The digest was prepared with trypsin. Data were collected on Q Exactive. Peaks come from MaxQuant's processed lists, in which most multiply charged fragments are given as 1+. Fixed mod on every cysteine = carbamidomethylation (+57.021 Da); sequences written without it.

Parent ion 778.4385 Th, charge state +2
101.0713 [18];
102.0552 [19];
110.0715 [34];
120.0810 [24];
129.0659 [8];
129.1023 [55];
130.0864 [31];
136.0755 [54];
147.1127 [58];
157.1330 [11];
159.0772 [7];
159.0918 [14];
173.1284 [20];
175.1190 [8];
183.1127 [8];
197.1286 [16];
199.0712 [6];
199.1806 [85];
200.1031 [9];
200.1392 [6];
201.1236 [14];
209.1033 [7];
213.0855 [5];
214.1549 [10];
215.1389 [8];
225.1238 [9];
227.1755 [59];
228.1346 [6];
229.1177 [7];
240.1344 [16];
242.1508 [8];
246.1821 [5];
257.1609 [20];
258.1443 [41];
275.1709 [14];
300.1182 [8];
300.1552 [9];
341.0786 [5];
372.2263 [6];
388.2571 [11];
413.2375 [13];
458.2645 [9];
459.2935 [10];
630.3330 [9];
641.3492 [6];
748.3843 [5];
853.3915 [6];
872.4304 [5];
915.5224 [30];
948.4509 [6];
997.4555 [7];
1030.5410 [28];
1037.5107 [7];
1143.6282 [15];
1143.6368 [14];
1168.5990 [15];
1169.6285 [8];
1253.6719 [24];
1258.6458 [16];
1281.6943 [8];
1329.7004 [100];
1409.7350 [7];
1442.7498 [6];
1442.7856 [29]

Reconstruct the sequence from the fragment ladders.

At charge 2+, a precursor m/z of 778.4385 gives a neutral mass of 1554.862 Da.

y fragments, read from the C-terminus, starting with one water and one proton (19.018):
y1 147.1127: +128.0949 = K
y2 275.1709: +128.0582 = Q
y3 388.2571: +113.0862 = L/I
y? 915.5224: +527.2653 = an unresolved gap
y? 1030.5410: +115.0186 = D
y? 1143.6368: +113.0958 = L/I
y? 1258.6458: +115.0090 = D
y? 1329.7004: +71.0546 = A
y? 1442.7856: +113.0852 = L/I
End of the y ladder to MH+: 113.08 = L/I

b series, N-terminal end first, starting from the mass of a proton (1.007):
b2 227.1755: +226.1682 = maybe L/I + L/I
b? 413.2375: +186.0620 = a gap (could be W, or A + D, or E + G, in either order)
b? 641.3492: +228.1117 = a gap (could be D + L/I, or E + V, or M + P, in either order)
b? 1281.6943: +640.3451 = an unresolved gap
Last b -> MH+ - H2O (whole peptide): 256.16 = a gap (could be K + Q, in either order)

Result: LLADLD[527.2653 Da]LQK, incomplete where a mass is shown. Leu and Ile weigh the same, so both are written L.

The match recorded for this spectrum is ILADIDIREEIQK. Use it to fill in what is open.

- IREE: calculated 527.270, observed 527.2653
Whole peptide: calculated 1554.862 Da, measured 1554.862.

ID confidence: 99%
Ions assigned: 101.07 imm(Q), 102.06 imm(E), 129.10 y1-H2O, 130.09 y1-NH3, 147.11 y1, 199.18 a2, 201.12 internal-DI-CO, 214.15 internal-IQ-CO, 227.18 b2, 229.12 internal-DI, 242.15 internal-IQ, 257.16 y2-H2O, 258.14 y2-NH3, 275.17 y2, 300.16 internal-LAD, 388.26 y3, 413.24 b4, 458.26 y7^2, 641.35 b6, 915.52 y7, 1030.54 y8, 1143.64 y9, 1258.65 y10, 1281.69 b11, 1329.70 y11, 1442.79 y12